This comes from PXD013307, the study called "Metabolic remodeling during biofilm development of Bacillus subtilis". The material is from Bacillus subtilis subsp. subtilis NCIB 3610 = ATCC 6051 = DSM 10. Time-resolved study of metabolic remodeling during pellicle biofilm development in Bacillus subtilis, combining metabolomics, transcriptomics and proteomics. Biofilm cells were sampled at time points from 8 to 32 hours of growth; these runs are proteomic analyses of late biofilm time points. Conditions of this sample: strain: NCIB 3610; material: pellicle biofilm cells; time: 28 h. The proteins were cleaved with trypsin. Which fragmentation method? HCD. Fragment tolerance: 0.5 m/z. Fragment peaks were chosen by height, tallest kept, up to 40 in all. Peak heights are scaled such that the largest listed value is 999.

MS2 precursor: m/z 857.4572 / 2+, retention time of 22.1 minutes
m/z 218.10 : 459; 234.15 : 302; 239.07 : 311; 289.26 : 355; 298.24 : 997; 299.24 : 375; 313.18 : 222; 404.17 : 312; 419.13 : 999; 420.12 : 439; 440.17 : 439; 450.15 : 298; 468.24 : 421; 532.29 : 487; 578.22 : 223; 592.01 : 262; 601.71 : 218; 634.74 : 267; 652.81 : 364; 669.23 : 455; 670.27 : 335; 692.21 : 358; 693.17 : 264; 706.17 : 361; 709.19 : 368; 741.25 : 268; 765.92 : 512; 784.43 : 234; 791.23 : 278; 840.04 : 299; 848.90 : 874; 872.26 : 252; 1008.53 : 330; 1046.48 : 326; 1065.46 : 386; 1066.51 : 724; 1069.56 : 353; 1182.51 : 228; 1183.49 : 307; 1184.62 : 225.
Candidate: AILLTHGHSDHIGGASK
ID confidence: 99%
Theoretical neutral mass: 1712.8958 Da; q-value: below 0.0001; Precursor neutral mass: 1712.900 Da
Peak assignments:
234.15: y2
419.13: y5
532.29: y6
669.23: y7
784.43: y8
1008.53: y10
1065.46: y11
601.71: y12^2+
709.19: y14^2+
298.24: b3
706.17: b7
1182.51: b11
592.01: b11^2+